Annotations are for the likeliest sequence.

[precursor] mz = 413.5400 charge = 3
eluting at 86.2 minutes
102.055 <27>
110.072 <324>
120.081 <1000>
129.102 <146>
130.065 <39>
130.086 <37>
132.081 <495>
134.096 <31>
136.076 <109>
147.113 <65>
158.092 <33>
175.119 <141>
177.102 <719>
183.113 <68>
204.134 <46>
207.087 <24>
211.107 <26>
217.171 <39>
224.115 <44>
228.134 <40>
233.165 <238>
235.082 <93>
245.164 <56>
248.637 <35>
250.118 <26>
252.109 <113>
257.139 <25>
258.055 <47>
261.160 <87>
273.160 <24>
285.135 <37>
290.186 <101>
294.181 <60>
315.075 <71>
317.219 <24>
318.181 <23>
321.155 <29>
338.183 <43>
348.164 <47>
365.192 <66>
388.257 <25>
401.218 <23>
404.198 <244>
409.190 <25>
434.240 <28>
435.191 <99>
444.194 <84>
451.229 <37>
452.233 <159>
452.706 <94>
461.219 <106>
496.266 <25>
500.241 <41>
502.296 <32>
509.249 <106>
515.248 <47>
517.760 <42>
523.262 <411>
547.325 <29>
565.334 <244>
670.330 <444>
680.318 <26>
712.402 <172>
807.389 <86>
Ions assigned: y1 +R (175.12), y2 +Y (338.18), y4 +AN (523.26), y5 +F (670.33), y6 +H (807.39), y6++ (404.20), y7++ +N (461.22), y8++ +L (517.76), b2 +[Carbamidomethyl]-FL (318.18), y1-NH3 (158.09), y2-NH3 (321.16), y7-NH3++ (452.71), y8-NH3++ (509.25), a1 (177.10), a2 (290.19), int(NH-CO) (224.12), int(LN) (228.13), int(NH) (252.11), int(HF-CO) (257.14), int(HF) (285.14), int(LNH) (365.19), H immonium (110.07), F immonium (120.08), Y immonium (136.08)
Sequence: [Carbamidomethyl]-FLNHFANYR
How sure: 85%
Modified residues: carbamidomethylation on the N-terminus; Share of listed intensity explained: 60%; Cleavages seen: 7 of 8; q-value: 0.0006; Species: Mus musculus; Neutral mass: 1237.598 Da

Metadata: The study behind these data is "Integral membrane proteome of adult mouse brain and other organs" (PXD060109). The specimen is from Mus musculus. Experimental condition: genotype: wild type; material: bladder; extract: integral membrane fraction (carbonate-extracted); time: adult. The protein sample was treated with trypsin for digestion.